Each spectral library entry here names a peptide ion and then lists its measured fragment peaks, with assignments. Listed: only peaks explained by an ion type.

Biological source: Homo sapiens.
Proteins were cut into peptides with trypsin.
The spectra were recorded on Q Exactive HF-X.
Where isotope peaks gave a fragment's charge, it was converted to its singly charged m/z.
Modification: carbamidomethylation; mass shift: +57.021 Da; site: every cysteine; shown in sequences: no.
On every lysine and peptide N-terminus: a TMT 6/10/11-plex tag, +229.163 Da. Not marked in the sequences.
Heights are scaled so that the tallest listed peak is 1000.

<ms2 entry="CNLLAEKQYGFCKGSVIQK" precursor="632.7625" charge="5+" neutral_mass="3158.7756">
<mz_array>101.071 120.081 136.076 230.171 376.277 390.201 486.325 487.309 504.245 504.336 558.346 589.334 617.330 617.419 686.405 730.414 801.452 1217.802 1287.752 1377.834 1387.817 1415.812 1524.904 1581.925 1635.898 1744.984 2230.310 2357.276 2359.348 2416.316 2426.290 2430.386 2444.311</mz_array>
<intensity_array>148 221 251 1000 817 102 108 243 859 681 141 325 836 328 87 230 94 86 354 166 94 321 90 317 144 113 83 87 122 240 220 494 373</intensity_array>
<annotation>"immonium Q" "immonium F" "immonium Y" "tag ion" "y1+" "b1+" "y2-H2O+" "y2-NH3+" "b2+" "y2+" "internal-AEK" "a3+" "b3+" "y3+" "internal-AEKQ" "b4+" "b5+" "y7+" "b7+" "y8+" "a8+" "b8+" "y9+" "y10+" "b10+" "y11+" "y13+" "b14+" "y14+" "a15+" "b15-H2O+" "y15+" "b15+"</annotation>
</ms2>
Certainty: confident

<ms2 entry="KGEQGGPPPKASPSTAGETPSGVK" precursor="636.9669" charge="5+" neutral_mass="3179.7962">
<mz_array>102.055 157.098 167.082 185.093 187.072 224.104 230.171 242.114 376.277 475.345 532.367 601.390 619.400 698.443 716.453 773.494 817.502 901.553 958.576 987.602 1015.597 1112.648 1664.016 1707.056 1735.052 1794.090 1804.073 1822.084 1978.175 1988.162 2006.170 2079.223 2089.208 2107.219 2150.263 2160.244 2178.255 2235.277 2336.326 2364.320 2447.359 2465.368</mz_array>
<intensity_array>124 102 52 114 76 50 280 63 518 141 399 46 566 74 1000 102 67 102 92 60 735 220 274 70 347 173 119 862 94 96 293 185 270 405 81 115 359 697 289 599 81 114</intensity_array>
<annotation>"immonium E" "internal-GV" "internal-SP-H2O" "internal-SP" "internal-GE" "internal-PSG-H2O" "tag ion" "internal-PSG" "y1+" "y2+" "y3+" "y4-H2O+" "y4+" "y5-H2O+" "y5+" "b3+" "y6+" "b4+" "b5+" "a6+" "b6+" "b7+" "b10+" "a11+" "b11+" "a12+" "b12-H2O+" "b12+" "a14+" "b14-H2O+" "b14+" "a15+" "b15-H2O+" "b15+" "a16+" "b16-H2O+" "b16+" "b17+" "a18+" "b18+" "b19-H2O+" "b19+"</annotation>
</ms2>
Certainty: confident